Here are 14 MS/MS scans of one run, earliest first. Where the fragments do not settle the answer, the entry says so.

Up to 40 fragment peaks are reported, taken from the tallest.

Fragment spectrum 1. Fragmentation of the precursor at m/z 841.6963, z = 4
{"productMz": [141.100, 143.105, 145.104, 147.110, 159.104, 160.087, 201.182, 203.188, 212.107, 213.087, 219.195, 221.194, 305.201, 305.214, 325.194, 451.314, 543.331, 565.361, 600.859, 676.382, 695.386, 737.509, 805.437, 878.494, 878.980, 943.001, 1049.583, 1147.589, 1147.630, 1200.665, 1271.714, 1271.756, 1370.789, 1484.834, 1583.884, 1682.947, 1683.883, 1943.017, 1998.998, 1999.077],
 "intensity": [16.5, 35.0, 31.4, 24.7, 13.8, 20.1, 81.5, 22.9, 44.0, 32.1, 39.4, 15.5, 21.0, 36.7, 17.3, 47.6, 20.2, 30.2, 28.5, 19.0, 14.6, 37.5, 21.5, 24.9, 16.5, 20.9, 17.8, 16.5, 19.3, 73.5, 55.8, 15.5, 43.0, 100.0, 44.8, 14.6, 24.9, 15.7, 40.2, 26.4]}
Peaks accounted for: 1484.834 = b8, 1200.665 = b5, 1271.714 = b6, 451.314 = y1, 1583.884 = b9, 1370.789 = b7, 1998.998 = b14, 737.509 = b1, 305.214 = intact tag, 213.087 = internal PN[Deamidated], 565.361 = y2, 878.494 = b11++, 805.437 = y4-NH3, 943.001 = b12++, 543.331 = b4++, 1147.630 = y7, 676.382 = y3-H2O
Peptide call: [iTRAQ8plex]-K[iTRAQ8plex]YGQDAVNVGDEGGFAPN[Deamidated]IQENK[iTRAQ8plex] 65%; [iTRAQ8plex]-K[iTRAQ8plex]YGQDAVNVGDEGGFAPNIQENK[iTRAQ8plex] with an M+1 precursor 10%; [iTRAQ8plex]-K[iTRAQ8plex]YGQDAVNVGDEGGFAPNIQEN[Deamidated]K[iTRAQ8plex] 5%; [iTRAQ8plex]-K[iTRAQ8plex]YGQDAVNVGDEGGFAPNIQ[Deamidated]ENK[iTRAQ8plex] 5%
Measured neutral mass: 3362.756 Da

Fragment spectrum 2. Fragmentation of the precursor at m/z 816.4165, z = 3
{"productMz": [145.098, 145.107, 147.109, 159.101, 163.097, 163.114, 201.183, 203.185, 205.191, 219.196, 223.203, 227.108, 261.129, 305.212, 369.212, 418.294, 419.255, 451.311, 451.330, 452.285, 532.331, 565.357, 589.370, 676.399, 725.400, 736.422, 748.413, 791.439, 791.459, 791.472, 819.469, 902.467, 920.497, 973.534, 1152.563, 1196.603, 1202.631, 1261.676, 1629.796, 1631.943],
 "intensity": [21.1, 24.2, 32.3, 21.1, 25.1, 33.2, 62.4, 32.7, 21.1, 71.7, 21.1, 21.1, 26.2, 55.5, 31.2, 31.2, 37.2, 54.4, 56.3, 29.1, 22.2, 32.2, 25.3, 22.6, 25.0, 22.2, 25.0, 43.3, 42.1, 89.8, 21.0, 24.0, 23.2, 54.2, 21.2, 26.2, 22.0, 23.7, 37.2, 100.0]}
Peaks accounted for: 305.212 = intact tag, 451.311 = y1, 419.255 = b1, 1196.603 = y8, 589.370 = b3, 725.400 = y3, 532.331 = b2, 736.422 = b4, 1152.563 = b8
Peptide call: [iTRAQ8plex]-NIGFVSN[Deamidated]DVGLDADNC[Carbamidomethyl]K[iTRAQ8plex] 90%
Explained intensity: 20%
Measured neutral mass: 2446.228 Da

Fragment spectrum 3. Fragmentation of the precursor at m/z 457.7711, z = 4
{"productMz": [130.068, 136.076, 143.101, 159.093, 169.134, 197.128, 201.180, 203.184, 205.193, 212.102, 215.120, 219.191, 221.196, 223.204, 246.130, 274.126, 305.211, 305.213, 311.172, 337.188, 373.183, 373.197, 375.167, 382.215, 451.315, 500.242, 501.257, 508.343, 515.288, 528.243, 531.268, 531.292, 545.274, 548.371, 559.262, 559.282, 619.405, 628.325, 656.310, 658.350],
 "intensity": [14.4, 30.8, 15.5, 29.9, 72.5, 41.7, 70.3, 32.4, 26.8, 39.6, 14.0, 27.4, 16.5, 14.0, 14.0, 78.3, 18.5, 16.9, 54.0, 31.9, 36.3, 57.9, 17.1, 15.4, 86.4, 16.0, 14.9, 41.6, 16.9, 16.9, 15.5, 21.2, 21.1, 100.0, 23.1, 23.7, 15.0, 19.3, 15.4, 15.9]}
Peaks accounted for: 548.371 = y2, 451.315 = y1, 311.172 = internal PVN, 136.076 = imm. Y, 545.274 = b5, 305.211 = intact tag, 375.167 = internal PNY, 528.243 = b5-NH3, 658.350 = b6, 382.215 = b4, 619.405 = y3
Peptide call: LGPNYLQIPVNAPK[iTRAQ8plex] 60%; LGPNYLQLPVNAPK[iTRAQ8plex] 25%
The sequence fits with Ile and with Leu.
Measured neutral mass: 1827.055 Da

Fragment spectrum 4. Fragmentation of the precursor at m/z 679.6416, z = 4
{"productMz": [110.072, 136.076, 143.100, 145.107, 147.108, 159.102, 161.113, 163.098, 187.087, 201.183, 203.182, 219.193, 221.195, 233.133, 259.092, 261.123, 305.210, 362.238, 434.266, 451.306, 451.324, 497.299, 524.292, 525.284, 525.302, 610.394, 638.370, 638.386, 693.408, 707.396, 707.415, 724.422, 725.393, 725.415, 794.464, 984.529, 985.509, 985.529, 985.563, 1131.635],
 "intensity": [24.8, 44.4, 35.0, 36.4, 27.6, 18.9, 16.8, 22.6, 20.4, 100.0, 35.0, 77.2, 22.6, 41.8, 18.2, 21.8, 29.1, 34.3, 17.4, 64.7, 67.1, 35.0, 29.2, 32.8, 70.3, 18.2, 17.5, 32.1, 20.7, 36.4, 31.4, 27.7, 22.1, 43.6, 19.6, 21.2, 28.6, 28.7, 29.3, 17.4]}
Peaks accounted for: 525.302 = b2, 451.324 = y1, 136.076 = imm. Y, 725.415 = b4, 707.396 = b4-H2O, 497.299 = a2, 362.238 = b1, 638.386 = b3, 985.529 = b6, 693.408 = y3, 610.394 = a3
Peptide call: [iTRAQ8plex]-GYISPYFITNQK[iTRAQ8plex]NQK[iTRAQ8plex] with an M+2 precursor 45%; [iTRAQ8plex]-GYISPYFITN[Deamidated]QK[iTRAQ8plex]NQK[iTRAQ8plex] with an M+1 precursor 30%; [iTRAQ8plex]-GYISPYFITNQK[iTRAQ8plex]NQ[Deamidated]K[iTRAQ8plex] with an M+1 precursor 10%; [iTRAQ8plex]-GYISPYFITNQ[Deamidated]K[iTRAQ8plex]NQK[iTRAQ8plex] with an M+1 precursor 5%
Either deamidation, or the instrument picked a heavier isotope.
Measured neutral mass: 2714.537 Da (M+2 peak)

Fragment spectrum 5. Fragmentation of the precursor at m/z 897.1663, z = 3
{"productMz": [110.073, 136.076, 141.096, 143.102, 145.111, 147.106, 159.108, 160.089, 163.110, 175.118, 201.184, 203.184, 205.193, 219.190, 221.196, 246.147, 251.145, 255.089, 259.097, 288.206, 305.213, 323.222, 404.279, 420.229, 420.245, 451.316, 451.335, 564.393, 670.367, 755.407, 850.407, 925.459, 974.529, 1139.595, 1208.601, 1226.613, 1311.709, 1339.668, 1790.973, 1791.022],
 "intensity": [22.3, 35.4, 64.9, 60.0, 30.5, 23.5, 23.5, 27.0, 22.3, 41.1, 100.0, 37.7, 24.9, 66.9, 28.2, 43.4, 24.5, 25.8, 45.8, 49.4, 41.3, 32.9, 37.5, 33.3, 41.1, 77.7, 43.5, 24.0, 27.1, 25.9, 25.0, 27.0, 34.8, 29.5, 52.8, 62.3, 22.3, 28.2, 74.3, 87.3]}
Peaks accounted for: 451.316 = y1, 1226.613 = b8, 1208.601 = b8-H2O, 305.213 = intact tag, 420.245 = b1, 1139.595 = b7, 755.407 = b11++, 564.393 = y2
Peptide call: [iTRAQ8plex]-DRPFMTSSIIGATSLDQLK[iTRAQ8plex] with an M+1 precursor 60%; [iTRAQ8plex]-DRPFMTSSIIGATSLDQ[Deamidated]LK[iTRAQ8plex] 10%; none of these 30%
Either deamidation, or the instrument picked a heavier isotope.
Measured neutral mass: 2688.477 Da (M+1 peak)

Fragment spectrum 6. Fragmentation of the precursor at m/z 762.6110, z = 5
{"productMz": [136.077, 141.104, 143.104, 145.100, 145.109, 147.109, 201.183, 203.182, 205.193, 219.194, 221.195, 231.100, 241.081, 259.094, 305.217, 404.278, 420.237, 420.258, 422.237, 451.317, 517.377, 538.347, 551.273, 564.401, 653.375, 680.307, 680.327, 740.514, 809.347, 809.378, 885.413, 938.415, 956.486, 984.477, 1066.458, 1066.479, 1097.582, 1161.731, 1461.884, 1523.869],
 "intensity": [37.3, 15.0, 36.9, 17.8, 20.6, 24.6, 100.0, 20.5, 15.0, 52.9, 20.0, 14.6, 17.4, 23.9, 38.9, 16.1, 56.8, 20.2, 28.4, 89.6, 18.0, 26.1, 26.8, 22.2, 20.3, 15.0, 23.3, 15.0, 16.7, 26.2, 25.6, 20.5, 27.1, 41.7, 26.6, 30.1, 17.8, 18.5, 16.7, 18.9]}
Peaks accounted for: 451.317 = y1, 420.237 = b1, 422.237 = internal PPVQ, 551.273 = b2, 1066.458 = b6, 809.378 = b4, 680.327 = b3, 564.401 = y2, 938.415 = b5
Peptide call: [iTRAQ8plex]-DMEEEQMPPLK[iTRAQ8plex]PPVQIGEVTEEELK[iTRAQ8plex] with an M+1 precursor 85%; none of these 15%
Explained intensity: 29%
Measured neutral mass: 3808.019 Da (M+1 peak)

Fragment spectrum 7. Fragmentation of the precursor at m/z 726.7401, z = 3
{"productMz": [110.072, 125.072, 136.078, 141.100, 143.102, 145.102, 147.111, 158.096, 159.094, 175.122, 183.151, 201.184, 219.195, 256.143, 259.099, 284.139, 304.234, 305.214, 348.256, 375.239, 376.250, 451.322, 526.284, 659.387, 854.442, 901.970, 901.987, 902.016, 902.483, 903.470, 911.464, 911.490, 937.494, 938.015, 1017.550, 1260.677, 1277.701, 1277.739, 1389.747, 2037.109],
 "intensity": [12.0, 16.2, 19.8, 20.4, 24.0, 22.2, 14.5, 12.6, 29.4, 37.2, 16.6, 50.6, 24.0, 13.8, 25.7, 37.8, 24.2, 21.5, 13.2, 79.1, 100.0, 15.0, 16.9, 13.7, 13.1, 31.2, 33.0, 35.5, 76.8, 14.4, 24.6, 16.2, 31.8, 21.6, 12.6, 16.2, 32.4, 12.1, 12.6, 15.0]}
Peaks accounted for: 376.250 = b1, 375.239 = y3, 902.483 = b14++, 284.139 = internal PW, 175.122 = y1, 901.987 = y16++, 1277.701 = y12, 159.094 = imm. W, 911.464 = y9, 305.214 = intact tag, 1260.677 = y12-NH3, 659.387 = b3, 348.256 = a1, 854.442 = y8, 158.096 = y1-NH3
Peptide call: [iTRAQ8plex]-APWLEPLRGPN[Ammonia-loss]GLDLSR 35%; none of these 65%
Measured neutral mass: 2177.198 Da

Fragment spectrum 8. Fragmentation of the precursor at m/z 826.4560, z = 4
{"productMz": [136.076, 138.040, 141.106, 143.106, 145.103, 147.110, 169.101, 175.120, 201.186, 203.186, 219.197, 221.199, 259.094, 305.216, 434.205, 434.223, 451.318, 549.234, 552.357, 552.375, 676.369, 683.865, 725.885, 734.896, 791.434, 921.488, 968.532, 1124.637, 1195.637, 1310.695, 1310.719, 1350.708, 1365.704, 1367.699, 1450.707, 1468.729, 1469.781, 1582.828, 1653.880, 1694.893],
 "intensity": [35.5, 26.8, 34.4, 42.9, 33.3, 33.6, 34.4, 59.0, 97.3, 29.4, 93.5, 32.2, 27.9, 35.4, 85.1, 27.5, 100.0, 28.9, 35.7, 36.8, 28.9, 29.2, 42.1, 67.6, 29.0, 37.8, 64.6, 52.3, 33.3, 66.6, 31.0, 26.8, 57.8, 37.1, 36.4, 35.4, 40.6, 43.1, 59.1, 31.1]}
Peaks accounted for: 451.318 = y1, 1310.695 = b8, 968.532 = y15++, 1124.637 = b6, 725.885 = b10-H2O++, 921.488 = b13++, 1367.699 = b9, 1450.707 = b10-H2O, 552.357 = y2, 136.076 = imm. Y, 1468.729 = b10, 1195.637 = b7, 1694.893 = b12, 791.434 = b11++
Peptide call: [iTRAQ8plex]-RLYQMQAN[Deamidated]GTLLFPAINVNDSVTK[iTRAQ8plex] 60%; none of these 40%
Measured neutral mass: 3301.795 Da

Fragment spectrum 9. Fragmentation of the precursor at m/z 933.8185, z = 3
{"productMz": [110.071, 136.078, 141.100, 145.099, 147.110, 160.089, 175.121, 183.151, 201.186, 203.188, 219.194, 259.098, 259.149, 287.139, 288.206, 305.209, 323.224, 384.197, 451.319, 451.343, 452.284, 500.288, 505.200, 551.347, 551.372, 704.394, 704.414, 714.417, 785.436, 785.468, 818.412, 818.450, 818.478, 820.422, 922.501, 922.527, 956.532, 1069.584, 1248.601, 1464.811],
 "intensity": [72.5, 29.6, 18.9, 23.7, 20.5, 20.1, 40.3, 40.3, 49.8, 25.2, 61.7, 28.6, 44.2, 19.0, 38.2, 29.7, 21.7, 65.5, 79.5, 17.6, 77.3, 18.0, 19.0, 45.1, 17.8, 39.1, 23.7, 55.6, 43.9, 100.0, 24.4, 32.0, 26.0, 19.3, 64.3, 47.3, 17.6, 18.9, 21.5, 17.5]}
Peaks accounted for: 452.284 = b1, 110.071 = imm. H, 922.501 = b5, 714.417 = b3, 551.347 = b2, 785.436 = b4, 175.121 = y1, 704.394 = y6, 288.206 = y2, 818.450 = y7, 136.078 = imm. Y, 1248.601 = y11, 1069.584 = b6, 1464.811 = b10
Peptide call: [iTRAQ8plex]-FVYAHFPINASISN[Deamidated]N[Deamidated]NSSIEIR 25%; [iTRAQ8plex]-FVYAHFPINASISNN[Deamidated]N[Deamidated]SSIEIR 20%; [iTRAQ8plex]-FVYAHFPINASISNN[Deamidated]NSSIEIR with an M+1 precursor 20%; [iTRAQ8plex]-FVYAHFPINASISN[Deamidated]NN[Deamidated]SSIEIR 20%; none of these 15%
Measured neutral mass: 2798.434 Da

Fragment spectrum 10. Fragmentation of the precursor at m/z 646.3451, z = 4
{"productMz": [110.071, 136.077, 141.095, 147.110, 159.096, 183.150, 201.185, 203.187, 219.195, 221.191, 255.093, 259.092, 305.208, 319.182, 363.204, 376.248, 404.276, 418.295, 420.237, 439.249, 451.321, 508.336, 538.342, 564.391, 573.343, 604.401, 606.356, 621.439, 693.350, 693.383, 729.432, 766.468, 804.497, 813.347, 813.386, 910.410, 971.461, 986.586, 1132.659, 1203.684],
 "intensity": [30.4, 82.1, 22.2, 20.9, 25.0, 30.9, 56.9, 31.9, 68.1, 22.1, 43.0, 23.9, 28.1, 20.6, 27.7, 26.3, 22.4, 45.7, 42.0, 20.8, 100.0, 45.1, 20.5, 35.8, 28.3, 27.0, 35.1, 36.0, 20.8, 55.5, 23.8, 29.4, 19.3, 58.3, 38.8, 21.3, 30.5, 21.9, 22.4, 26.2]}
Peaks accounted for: 451.321 = y1, 136.077 = imm. Y, 813.347 = b4, 420.237 = b1, 573.343 = internal PPPAPL, 363.204 = internal PPPA, 910.410 = b5
Peptide call: [iTRAQ8plex]-DYN[Deamidated]DPPPAPLIDFEELK[iTRAQ8plex] 70%; none of these 30%
Measured neutral mass: 2581.351 Da

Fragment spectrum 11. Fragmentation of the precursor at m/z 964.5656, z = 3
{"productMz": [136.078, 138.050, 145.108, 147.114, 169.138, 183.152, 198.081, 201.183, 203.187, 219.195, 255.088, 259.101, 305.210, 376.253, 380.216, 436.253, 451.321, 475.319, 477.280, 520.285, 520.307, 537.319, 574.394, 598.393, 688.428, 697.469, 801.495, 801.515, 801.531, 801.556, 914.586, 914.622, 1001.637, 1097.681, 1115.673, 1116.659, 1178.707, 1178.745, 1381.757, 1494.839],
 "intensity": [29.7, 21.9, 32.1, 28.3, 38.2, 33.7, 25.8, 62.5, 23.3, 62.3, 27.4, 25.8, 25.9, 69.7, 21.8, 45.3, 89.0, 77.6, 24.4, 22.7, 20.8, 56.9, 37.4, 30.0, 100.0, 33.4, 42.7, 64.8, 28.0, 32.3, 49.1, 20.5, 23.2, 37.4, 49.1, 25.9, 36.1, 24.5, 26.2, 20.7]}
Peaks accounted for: 688.428 = b4, 451.321 = y1, 475.319 = b2, 376.253 = b1, 801.515 = b5, 914.586 = b6, 1115.673 = b8, 574.394 = b3, 1097.681 = b8-H2O, 1178.707 = y8, 598.393 = y2, 1001.637 = b7
Peptide call: [iTRAQ8plex]-AVVNIISNPVN[Deamidated]STVPIAAEVFK[iTRAQ8plex] 45%; [iTRAQ8plex]-AVVNIISNPVNSTVPIAAEVFK[iTRAQ8plex] with an M+1 precursor 40%; none of these 15%
Either deamidation, or the instrument picked a heavier isotope.
Measured neutral mass: 2890.675 Da

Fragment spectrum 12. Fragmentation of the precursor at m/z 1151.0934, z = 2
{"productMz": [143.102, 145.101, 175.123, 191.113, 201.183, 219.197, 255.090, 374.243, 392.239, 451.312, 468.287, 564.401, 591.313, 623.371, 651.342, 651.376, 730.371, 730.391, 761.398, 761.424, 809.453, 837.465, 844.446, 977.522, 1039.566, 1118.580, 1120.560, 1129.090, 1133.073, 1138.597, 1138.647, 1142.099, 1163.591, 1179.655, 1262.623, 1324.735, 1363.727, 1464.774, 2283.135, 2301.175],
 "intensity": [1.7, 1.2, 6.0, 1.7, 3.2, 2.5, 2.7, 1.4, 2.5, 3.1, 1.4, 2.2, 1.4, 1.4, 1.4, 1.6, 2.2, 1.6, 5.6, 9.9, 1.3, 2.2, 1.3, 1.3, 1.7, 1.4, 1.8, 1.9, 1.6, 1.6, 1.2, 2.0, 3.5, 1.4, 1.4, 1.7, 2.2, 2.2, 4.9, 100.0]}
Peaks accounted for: 2301.175 = p, 761.424 = y7, 1163.591 = y10, 392.239 = b1, 1142.099 = p-H2O++, 1138.597 = b8, 591.313 = y5, 1262.623 = y11
Peptide call: [iTRAQ8plex]-STGTWTTVWTDGLTSLDR 75%; none of these 25%
Measured neutral mass: 2300.172 Da

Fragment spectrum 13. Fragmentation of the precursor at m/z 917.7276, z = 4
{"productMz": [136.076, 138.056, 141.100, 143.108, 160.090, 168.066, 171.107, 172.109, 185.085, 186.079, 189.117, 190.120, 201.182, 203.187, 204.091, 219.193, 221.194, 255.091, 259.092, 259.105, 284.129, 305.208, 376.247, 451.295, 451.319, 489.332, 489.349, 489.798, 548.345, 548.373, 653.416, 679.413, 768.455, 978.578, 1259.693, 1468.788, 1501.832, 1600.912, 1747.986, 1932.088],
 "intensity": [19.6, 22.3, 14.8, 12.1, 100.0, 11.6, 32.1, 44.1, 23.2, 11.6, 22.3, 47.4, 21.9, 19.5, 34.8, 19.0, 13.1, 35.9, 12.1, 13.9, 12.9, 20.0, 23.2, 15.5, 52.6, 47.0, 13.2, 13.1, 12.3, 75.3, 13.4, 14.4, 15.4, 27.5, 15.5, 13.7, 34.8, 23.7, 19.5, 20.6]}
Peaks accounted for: 548.373 = y2, 451.319 = y1, 489.332 = b2, 376.247 = b1, 679.413 = y3
Peptide call: [iTRAQ8plex]-ALPTFQDSVDGGLTVFC[Carbamidomethyl]PTDTAVSGFMPK[iTRAQ8plex] with an M+1 precursor 60%; none of these 40%
Measured neutral mass: 3666.881 Da (M+1 peak)

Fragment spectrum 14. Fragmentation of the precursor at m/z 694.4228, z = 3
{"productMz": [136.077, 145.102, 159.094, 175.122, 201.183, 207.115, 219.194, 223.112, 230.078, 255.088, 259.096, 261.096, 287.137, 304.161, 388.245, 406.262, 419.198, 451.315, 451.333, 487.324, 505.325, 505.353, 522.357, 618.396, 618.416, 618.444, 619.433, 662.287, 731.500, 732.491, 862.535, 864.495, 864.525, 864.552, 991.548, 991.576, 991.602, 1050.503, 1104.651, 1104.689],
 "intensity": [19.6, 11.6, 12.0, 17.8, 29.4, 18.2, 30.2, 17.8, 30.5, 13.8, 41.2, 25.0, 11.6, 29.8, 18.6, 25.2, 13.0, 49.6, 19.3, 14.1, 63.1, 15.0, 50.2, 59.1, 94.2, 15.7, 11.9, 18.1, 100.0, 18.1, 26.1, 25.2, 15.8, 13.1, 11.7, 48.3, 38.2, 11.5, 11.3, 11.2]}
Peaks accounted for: 731.500 = b4, 618.416 = b3, 505.325 = b2, 522.357 = y2, 451.315 = y1, 991.576 = b6, 230.078 = internal N[Deamidated]N, 862.535 = b5, 864.495 = y5, 406.262 = b1, 487.324 = b2-H2O, 1104.651 = b7
Peptide call: [iTRAQ8plex]-TVLIMELIN[Deamidated]NIAK[iTRAQ8plex] 55%; [iTRAQ8plex]-TVLIMELINN[Deamidated]IAK[iTRAQ8plex] 40%
The fragments leave the site open.
Measured neutral mass: 2080.247 Da

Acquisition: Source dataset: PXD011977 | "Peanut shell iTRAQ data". Derived from Arachis hypogaea. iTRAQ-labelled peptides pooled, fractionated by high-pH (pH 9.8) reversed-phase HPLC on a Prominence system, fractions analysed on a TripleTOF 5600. Conditions of this sample: run type: fraction series; material: shell; extract: high-pH reversed-phase peptide fraction; itraq channels: mixed treatment conditions. Digestion was done with trypsin. What were the spectra measured on? TripleTOF 5600.